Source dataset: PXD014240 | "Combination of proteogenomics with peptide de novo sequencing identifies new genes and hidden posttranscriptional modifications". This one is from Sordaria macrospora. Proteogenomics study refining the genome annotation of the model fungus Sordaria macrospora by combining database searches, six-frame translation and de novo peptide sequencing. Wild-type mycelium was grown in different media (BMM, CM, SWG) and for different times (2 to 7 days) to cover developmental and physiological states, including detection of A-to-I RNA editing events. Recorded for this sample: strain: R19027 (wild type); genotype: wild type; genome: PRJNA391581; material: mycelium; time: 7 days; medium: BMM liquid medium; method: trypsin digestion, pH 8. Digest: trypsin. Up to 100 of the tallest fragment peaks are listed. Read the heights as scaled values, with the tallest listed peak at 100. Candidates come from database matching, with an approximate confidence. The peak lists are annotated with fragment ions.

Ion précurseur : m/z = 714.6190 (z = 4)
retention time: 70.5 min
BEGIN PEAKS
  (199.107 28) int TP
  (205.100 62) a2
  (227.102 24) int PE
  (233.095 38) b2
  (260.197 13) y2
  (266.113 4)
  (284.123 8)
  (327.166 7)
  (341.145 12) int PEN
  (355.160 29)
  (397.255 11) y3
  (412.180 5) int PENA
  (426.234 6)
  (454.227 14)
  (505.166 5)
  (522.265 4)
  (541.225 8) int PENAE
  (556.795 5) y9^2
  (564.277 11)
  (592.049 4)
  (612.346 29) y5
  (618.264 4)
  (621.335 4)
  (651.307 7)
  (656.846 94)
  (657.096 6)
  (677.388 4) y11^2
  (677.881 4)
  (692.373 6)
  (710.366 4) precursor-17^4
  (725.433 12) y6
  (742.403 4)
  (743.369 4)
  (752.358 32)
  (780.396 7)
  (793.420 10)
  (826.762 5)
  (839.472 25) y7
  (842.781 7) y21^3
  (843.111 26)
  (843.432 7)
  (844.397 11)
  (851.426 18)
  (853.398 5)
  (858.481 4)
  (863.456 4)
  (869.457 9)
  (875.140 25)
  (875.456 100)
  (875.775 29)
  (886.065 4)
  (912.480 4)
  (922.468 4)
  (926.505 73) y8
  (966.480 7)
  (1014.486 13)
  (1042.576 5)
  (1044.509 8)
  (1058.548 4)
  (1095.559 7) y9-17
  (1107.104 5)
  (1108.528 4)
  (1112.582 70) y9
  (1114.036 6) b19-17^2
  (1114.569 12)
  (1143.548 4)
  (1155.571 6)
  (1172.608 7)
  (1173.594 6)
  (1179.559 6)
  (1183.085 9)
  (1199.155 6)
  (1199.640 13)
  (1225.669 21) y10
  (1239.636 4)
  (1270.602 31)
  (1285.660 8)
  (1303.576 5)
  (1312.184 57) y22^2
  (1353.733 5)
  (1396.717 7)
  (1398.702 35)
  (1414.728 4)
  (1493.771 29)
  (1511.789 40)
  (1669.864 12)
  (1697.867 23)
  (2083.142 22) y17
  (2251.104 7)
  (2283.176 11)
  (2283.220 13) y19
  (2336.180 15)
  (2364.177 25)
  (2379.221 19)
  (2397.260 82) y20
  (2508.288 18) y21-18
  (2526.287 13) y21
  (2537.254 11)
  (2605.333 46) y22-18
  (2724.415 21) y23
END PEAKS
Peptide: MTPENAEFRPTLDKLWSNLSQHIK (confidence 0.99)
Mods: none
Explained intensity: 44%
Bonds covered: 15 of 23
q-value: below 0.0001
From protein: Hemerythrin-like domain-containing protein (SMACR_07679, A0A8S8ZVJ3)
Location: 133-156
Organism: Sordaria macrospora
Precursor neutral mass: 2854.447 Da